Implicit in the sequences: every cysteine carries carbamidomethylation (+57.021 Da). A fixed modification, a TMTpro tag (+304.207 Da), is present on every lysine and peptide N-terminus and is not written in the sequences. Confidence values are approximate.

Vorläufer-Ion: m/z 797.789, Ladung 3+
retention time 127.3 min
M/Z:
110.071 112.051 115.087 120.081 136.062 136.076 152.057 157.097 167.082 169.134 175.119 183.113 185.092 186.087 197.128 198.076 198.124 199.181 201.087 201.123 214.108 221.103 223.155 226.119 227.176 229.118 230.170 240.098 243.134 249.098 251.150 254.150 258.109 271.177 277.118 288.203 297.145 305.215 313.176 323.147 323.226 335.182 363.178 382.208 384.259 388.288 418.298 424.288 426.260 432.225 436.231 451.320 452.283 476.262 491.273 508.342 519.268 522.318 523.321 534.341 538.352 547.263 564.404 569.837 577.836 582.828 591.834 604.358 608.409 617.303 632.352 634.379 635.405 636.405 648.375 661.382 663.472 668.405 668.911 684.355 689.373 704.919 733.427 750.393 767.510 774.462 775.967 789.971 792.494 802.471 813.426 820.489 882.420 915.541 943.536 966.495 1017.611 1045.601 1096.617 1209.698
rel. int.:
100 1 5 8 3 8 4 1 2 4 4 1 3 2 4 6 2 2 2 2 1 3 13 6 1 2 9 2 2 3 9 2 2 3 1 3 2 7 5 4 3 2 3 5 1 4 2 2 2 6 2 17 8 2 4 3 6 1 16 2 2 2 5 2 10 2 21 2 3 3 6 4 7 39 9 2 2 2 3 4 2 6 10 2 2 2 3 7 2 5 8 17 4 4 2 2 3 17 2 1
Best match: FALPSPQHILGLPVGQHIY, secure
Calculated mass: 2390.3435 Da | Bonds covered: 12 of 18 | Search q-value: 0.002 | Protein: NADH-cytochrome b5 reductase 3 (CYB5R3, P00387) | Observed mass: 2390.345 Da | Order not shown by the fragments: P4-S5, P6-Q7, P13-V14, G15-Q16, H17-Y19
Labelled peaks: immonium H 110.071; immonium F 120.081; immonium Y 136.076; internal VG 157.097; internal PS-H2O 167.082; internal PV-CO 169.134; internal PS 185.092; internal GQ 186.087; internal PV 197.128; internal PQ-CO 198.124; internal IL-CO 199.181; internal HI-CO 223.155; internal PQ 226.119; internal IL 227.176; internal HI 251.150; internal PVG 254.150; cleaved tag 305.215; internal GQH 323.147; internal PQH 363.178; internal PVGQ 382.208; a1 424.288; y3 432.225; internal GQHI 436.231; b1 452.283; internal PQHI 476.262; internal PVGQH 519.268; b2 523.321; internal PSPQH 547.263; b8-H2O++ 582.828; b8++ 591.834; a3 608.409; y5 617.303; internal PVGQHI 632.352; b3 636.405; b9++ 648.375; b10++ 704.919; b11++ 733.427; b12++ 789.971; a5 792.494; y7 813.426; b5 820.489; a7 1017.611; b7 1045.601; y10 1096.617; y11 1209.698

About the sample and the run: Species of origin: Homo sapiens. Digestion protease: trypsin. Instrument: Orbitrap Exploris 480, HCD.